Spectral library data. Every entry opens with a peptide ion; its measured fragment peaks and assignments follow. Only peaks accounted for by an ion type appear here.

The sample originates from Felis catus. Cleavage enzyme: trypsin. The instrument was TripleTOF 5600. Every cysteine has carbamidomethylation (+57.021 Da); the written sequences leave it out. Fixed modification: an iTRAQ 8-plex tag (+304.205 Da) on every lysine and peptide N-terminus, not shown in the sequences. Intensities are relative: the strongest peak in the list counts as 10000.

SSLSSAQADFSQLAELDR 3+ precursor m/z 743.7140
1264.614  5097 "y11"; 1151.595  2830 "b9"; 931.501  4717 "y8"
844.459  3083 "y7"; 766.421  3301 "b5"; 748.418  3775 "b5-H2O"
679.380  2962 "b4"; 603.298  5188 "y5"; 564.366  4717 "a3"
532.280  4279 "y4"; 479.274  6131 "b2"; 175.120  10000 "y1"
Match confidence: very high, 99%

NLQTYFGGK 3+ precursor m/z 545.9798
906.503  196 "b5-H2O"; 875.500  210 "y5"; 761.449  1478 "b4"
743.435  4142 "b4-H2O"; 712.433  2264 "y4"; 660.398  2939 "b3"
632.411  349 "a3"; 565.359  5098 "y3"; 532.339  3522 "b2"
508.338  1404 "y2"; 504.342  1625 "a2"; 451.316  922 "y1"
419.254  10000 "b1"; 391.255  464 "a1"; 242.149  255 "LQ internal"
205.098  210 "FG internal"; 177.102  213 "FG-CO internal"; 136.075  5430 "imm(Y)"
Match confidence: very high, 99%

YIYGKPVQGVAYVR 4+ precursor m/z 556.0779
1233.724  834 "b5"; 988.550  1687 "y9"; 891.519  1245 "y8"
801.448  618 "b4"; 792.450  2408 "y7"; 775.398  763 "y7-NH3"
664.383  3584 "y6"; 617.389  624 "b5(2+)"; 607.362  763 "y5"
581.368  1899 "b2"; 553.361  880 "a2"; 508.291  2393 "y4"
491.262  500 "y4-NH3"; 490.328  725 "GK internal"; 468.270  10000 "b1"
440.283  2123 "a1"; 437.249  1021 "y3"; 420.229  565 "y3-NH3"
325.187  492 "PVQ internal"; 305.212  2654 "tag ion"; 285.157  749 "VQG internal"
257.161  1147 "y2-NH3"; 235.107  680 "AY internal"; 228.133  1060 "VQ internal"
207.115  893 "AY-CO internal"; 197.127  1005 "PV internal"; 186.087  756 "QG internal"
175.117  2236 "y1"; 169.133  2888 "PV-CO internal"; 157.097  737 "GV internal"
136.074  5757 "imm(Y)"
Match confidence: very high, 99%

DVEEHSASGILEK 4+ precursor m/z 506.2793
1216.584  3051 "b9"; 1198.563  3603 "b9-H2O"; 1141.539  1988 "b8-H2O"
1072.532  1712 "b7"; 1001.474  3022 "b6"; 983.469  1725 "b6-H2O"
914.451  3596 "b5"; 777.390  7682 "b4"; 648.342  2260 "b3"
620.361  1864 "a3"; 580.359  3935 "y2"; 562.344  1809 "y2-H2O"
527.763  1773 "b7-H2O(2+)"; 519.315  1102 "b2"; 451.311  10000 "y1"
420.238  3323 "b1"; 305.213  3945 "tag ion"; 110.071  3761 "imm(H)"
Match confidence: very high, 99%

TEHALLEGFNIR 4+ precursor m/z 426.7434
743.399  4119 "b4"; 717.379  843 "y6-H2O"; 672.361  1490 "b3"
644.371  1037 "a3"; 606.343  1556 "y5"; 535.305  10000 "b2"
517.288  1037 "b2-H2O"; 507.307  1154 "a2"; 406.257  843 "b1"
402.246  3267 "y3"; 385.219  1444 "y3-NH3"; 305.212  843 "tag ion"
271.177  778 "y2-NH3"; 175.119  2944 "y1"; 158.095  908 "y1-NH3"
110.071  5435 "imm(H)"
Match confidence: high, 90%

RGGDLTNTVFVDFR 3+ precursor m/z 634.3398
1200.652  729 "b9-H2O"; 1101.583  1560 "b8-H2O"; 1018.569  2144 "b7"
1000.535  891 "b7-H2O"; 997.500  948 "y8"; 883.467  624 "y7"
782.433  725 "y6"; 690.373  2246 "b4"; 683.381  713 "b10(2+)"
683.362  851 "y5"; 683.339  2015 "y12-H2O(2+)"; 673.356  807 "b4-NH3"
558.325  579 "b3-NH3"; 536.286  548 "y4"; 452.762  668 "b6(2+)"
362.174  579 "FVD internal"; 345.694  2656 "b4(2+)"; 322.186  10000 "y2"
305.213  759 "tag ion"; 305.157  1431 "y2-NH3"; 247.142  535 "VF internal"
219.148  1078 "VF-CO internal"; 175.118  2522 "y1"
Match confidence: very high, 99%